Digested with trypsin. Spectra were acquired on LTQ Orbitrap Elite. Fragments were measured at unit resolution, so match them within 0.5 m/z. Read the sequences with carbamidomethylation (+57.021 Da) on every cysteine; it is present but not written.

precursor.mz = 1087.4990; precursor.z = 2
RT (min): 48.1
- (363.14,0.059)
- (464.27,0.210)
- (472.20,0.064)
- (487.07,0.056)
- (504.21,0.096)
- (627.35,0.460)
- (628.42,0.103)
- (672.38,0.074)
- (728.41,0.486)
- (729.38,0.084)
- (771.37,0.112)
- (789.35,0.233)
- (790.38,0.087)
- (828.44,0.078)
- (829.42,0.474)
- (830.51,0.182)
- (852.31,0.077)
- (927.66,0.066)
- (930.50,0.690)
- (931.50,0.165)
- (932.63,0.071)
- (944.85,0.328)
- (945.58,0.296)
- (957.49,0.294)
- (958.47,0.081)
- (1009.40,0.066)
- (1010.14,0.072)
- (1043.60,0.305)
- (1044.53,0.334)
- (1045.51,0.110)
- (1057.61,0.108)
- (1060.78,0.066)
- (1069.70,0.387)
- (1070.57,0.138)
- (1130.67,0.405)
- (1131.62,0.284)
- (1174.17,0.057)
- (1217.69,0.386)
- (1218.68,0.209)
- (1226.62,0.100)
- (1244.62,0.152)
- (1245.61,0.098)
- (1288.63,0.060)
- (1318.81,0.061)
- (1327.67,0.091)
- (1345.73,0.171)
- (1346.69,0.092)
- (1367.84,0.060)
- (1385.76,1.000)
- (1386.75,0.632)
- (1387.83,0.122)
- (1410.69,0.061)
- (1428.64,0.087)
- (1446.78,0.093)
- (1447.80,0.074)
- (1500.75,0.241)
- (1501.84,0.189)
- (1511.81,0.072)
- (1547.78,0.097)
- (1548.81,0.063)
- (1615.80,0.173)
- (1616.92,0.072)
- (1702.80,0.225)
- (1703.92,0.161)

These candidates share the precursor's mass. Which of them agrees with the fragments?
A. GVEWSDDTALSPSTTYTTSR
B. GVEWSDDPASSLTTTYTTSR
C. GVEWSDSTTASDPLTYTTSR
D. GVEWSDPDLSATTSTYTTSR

B, i.e. GVEWSDDPASSLTTTYTTSR. The b and y ion matches total 17 for A, 25 for B, 13 for C and 15 for D.

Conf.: confident, 99%
Peak identities: 363.14 y3; 464.27 y4; 472.20 b4; 627.35 y5; 628.42 y5 13C; 728.41 y6; 729.38 y6 13C; 771.37 b7-H2O; 789.35 b7; 790.38 b7 13C; 829.42 y7; 830.51 y7 13C; 930.50 y8; 931.50 y8 13C; 944.85 y17++; 957.49 b9; 958.47 b9 13C; 1009.40 y18++; 1043.60 y9; 1044.53 b10; 1045.51 b10 13C; 1130.67 y10; 1131.62 y10 13C; 1217.69 y11; 1218.68 y11 13C; 1226.62 b12-H2O; 1244.62 b12; 1245.61 b12 13C; 1288.63 y12; 1327.67 b13-H2O; 1345.73 b13; 1346.69 b13 13C; 1367.84 y13-H2O; 1385.76 y13; 1386.75 y13 13C; 1428.64 b14-H2O; 1446.78 b14; 1447.80 b14 13C; 1500.75 y14; 1501.84 y14 13C; 1547.78 b15; 1548.81 b15 13C; 1615.80 y15; 1616.92 y15 13C; 1702.80 y16; 1703.92 y16 13C